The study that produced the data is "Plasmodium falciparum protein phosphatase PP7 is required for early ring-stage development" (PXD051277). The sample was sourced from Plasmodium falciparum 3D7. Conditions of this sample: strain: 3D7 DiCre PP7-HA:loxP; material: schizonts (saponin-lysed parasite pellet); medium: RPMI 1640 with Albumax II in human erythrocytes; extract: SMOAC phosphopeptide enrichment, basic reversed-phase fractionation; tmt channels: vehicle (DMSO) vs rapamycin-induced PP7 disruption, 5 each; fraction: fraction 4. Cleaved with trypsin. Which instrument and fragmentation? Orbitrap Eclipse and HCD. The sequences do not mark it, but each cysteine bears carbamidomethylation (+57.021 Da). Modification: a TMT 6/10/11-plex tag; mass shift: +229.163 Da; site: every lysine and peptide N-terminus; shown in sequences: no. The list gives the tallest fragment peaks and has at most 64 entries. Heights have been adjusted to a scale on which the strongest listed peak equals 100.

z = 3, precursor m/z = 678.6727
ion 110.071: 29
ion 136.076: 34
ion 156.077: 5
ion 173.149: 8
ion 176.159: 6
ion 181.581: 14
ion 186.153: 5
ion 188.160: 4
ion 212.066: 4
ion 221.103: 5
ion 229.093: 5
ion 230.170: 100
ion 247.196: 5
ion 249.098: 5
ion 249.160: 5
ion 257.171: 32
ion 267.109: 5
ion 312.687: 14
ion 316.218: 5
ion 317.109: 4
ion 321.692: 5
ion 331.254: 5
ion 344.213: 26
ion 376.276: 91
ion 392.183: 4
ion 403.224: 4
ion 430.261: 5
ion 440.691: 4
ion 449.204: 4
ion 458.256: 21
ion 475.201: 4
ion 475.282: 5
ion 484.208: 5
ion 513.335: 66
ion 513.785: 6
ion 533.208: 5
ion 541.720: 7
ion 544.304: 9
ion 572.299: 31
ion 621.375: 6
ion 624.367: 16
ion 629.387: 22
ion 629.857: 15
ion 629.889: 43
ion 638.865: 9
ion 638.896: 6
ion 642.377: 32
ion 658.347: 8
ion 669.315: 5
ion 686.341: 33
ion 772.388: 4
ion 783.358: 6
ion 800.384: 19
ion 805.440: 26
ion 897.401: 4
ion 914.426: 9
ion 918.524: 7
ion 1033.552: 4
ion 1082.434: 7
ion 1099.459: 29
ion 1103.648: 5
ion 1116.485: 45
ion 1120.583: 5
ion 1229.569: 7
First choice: NNNNNNSDLYEHK, probability 0.99
Modified residues: only the fixed ones
Mass error: -0.3 ppm
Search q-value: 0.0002
Species: Plasmodium falciparum
Residues the ladder does not order: none
Annotated peaks:
  110.071 imm H
  136.076 imm Y
  229.093 NN internal
  230.170 whole tag
  249.098 EH-H2O internal
  257.171 y(2)++
  267.109 EH internal
  312.687 y(3)-H2O++
  316.218 a(1)
  317.109 NSD internal
  321.692 y(3)++
  344.213 b(1)
  376.276 y(1)
  392.183 DLY internal
  403.224 y(4)++
  430.261 a(2)
  458.256 b(2)
  513.335 y(2)
  544.304 a(3)
  572.299 b(3)
  624.367 y(3)-H2O
  642.377 y(3)
  658.347 a(4)
  669.315 b(4)-NH3
  686.341 b(4)
  772.388 a(5)
  783.358 b(5)-NH3
  800.384 b(5)
  805.440 y(4)
  897.401 b(6)-NH3
  914.426 b(6)
  918.524 y(5)
  1033.552 y(6)
  1099.459 b(8)-NH3
  1116.485 b(8)
  1120.583 y(7)
  1229.569 b(9)